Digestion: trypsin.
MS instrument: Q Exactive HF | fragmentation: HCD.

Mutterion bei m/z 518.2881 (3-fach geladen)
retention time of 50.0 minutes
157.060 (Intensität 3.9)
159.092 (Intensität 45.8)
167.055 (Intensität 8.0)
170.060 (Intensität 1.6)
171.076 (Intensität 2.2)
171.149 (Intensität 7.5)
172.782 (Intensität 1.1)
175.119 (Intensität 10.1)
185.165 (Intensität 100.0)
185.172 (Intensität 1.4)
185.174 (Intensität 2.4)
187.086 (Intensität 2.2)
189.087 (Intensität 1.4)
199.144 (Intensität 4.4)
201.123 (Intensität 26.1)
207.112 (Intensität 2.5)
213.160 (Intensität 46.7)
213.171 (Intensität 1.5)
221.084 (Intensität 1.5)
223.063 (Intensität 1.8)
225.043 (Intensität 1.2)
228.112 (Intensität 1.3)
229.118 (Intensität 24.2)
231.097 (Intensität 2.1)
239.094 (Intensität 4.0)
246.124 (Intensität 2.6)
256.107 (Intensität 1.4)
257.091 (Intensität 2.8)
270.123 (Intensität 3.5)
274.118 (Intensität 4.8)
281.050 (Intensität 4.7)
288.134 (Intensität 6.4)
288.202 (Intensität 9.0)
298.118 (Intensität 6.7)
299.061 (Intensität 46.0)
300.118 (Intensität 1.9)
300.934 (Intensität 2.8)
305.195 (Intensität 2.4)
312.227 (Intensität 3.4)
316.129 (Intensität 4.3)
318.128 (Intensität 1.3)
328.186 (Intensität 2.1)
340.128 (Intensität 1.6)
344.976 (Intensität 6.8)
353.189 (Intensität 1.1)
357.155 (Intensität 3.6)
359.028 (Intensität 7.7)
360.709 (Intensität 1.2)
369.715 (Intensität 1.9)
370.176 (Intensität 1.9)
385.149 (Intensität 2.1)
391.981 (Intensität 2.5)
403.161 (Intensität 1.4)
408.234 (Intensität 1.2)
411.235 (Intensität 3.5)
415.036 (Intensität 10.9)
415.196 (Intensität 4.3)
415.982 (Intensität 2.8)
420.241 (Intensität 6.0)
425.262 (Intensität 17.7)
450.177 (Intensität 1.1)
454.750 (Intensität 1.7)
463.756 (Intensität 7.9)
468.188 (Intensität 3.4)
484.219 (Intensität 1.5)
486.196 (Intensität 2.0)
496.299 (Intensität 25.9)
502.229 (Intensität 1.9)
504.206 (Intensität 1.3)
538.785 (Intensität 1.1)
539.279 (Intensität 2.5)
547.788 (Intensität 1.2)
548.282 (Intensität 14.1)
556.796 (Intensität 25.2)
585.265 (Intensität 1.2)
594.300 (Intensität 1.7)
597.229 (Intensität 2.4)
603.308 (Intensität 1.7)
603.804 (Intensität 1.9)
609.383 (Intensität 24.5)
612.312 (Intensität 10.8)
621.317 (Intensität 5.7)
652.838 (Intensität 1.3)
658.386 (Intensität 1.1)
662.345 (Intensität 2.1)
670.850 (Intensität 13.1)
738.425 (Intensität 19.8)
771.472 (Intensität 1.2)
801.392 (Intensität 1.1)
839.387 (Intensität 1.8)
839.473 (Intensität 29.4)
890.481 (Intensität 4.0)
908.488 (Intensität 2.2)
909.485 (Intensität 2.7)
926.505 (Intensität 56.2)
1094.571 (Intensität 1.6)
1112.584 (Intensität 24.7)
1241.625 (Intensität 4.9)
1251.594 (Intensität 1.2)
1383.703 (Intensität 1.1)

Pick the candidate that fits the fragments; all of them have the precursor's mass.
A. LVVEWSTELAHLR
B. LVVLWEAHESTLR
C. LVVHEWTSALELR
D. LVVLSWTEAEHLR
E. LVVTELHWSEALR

A

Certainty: 99%
Identified fragments:
- imm W, 159.092
- internal ST-H2O, 171.076
- internal VV-CO, 171.149
- y1, 175.119
- a2, 185.165
- internal ST, 189.087
- internal VV, 199.144
- internal VE-CO, 201.123
- b2, 213.160
- internal VE, 229.118
- internal TE, 231.097
- internal WS-CO, 246.124
- internal WS-H2O, 256.107
- internal WS, 274.118
- internal EW-CO, 288.134
- y2, 288.202
- internal EW-H2O, 298.118
- internal STE-H2O, 300.118
- y5++, 305.195
- b3, 312.227
- internal EW, 316.129
- internal STE, 318.128
- internal VVE, 328.186
- y6-H2O++, 360.709
- y6++, 369.715
- internal EWS-H2O, 385.149
- internal EWS, 403.161
- y3-NH3, 408.234
- y7-H2O++, 411.235
- internal VEW, 415.196
- y7++, 420.241
- y3, 425.262
- y8-H2O++, 454.750
- y8++, 463.756
- y4, 496.299
- internal VEWS, 502.229
- internal EWST, 504.206
- y9-H2O++, 547.788
- y9-NH3++, 548.282
- y9++, 556.796
- y5, 609.383
- y10-H2O++, 612.312
- y10++, 621.317
- y11++, 670.850
- y6, 738.425
- y7, 839.473
- y8-H2O, 908.488
- y8-NH3, 909.485
- y8, 926.505
- y9-H2O, 1094.571
- y9, 1112.584
- y10, 1241.625